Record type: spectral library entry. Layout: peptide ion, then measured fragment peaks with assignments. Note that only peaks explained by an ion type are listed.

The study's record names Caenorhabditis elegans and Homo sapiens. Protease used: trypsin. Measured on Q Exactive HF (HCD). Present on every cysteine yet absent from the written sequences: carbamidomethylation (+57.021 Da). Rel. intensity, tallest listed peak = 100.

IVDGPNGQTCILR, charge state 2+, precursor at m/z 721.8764
101.071 34 imm(Q)
175.120 81 y(1)
185.165 100 a(2)
213.160 33 b(2)
288.203 35 y(2)
521.259 12 y(9)-NH3(2+)
529.774 21 y(9)(2+)
558.285 14 y(10)(2+)
662.366 30 y(5)
847.446 38 y(7)
961.493 22 y(8)
1058.541 23 y(9)
1115.564 39 y(10)
1213.573 12 y(11)-NH3
1230.590 55 y(11)
Reliability: confident, 99%

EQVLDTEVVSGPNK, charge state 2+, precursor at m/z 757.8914
129.103 52 y(1)-H2O
130.087 29 y(1)-NH3
147.113 53 y(1)
230.115 12 a(2)
240.098 100 b(2)-H2O
241.083 17 b(2)-NH3
258.109 90 b(2)
339.166 59 b(3)-H2O
357.179 38 b(3)
358.207 22 y(3)
415.230 41 y(4)
470.262 29 b(4)
502.262 69 y(5)
601.331 26 y(6)
829.442 14 y(8)
930.496 29 y(9)
1045.521 52 y(10)
1158.603 55 y(11)
1257.672 31 y(12)
Reliability: confident, 99%

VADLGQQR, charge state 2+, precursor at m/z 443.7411
72.081 100 imm(V)
84.045 8 imm(Q-NH3)
86.097 71 imm(L/I)
88.040 7 imm(D)
143.118 59 a(2)
158.093 8 y(1)-NH3
171.113 37 b(2)
175.119 39 y(1)
286.140 25 b(3)
488.260 40 y(4)
601.343 30 y(5)
716.371 39 y(6)
787.411 24 y(7)
Reliability: confident, 99%

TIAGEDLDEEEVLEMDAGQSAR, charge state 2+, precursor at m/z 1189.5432
175.119 23 y(1)
187.072 7 int. GE
187.144 53 a(2)
215.139 39 b(2)
245.077 7 int. ED
246.157 8 y(2)
258.108 13 int. AGE
286.177 12 b(3)
302.098 15 int. GED
333.189 16 y(3)
343.200 8 b(4)
358.164 7 int. EDL
373.134 34 int. AGED
454.230 7 b(5)-H2O
518.270 20 y(5)
569.261 15 b(6)-H2O
587.271 14 b(6)
589.308 77 y(6)
682.341 10 b(7)-H2O
687.319 7 y(7)-NH3
704.343 32 y(7)
835.373 55 y(8)
964.415 62 y(9)
1077.500 100 y(10)
1176.564 51 y(11)
1305.616 44 y(12)
1434.651 43 y(13)
1545.670 8 y(14)-H2O
1563.702 30 y(14)
1661.716 9 y(15)-NH3
1678.715 60 y(15)
1791.825 23 y(16)
1906.836 29 y(17)
2092.889 9 y(19)
2163.933 14 y(20)
Reliability: confident, 99%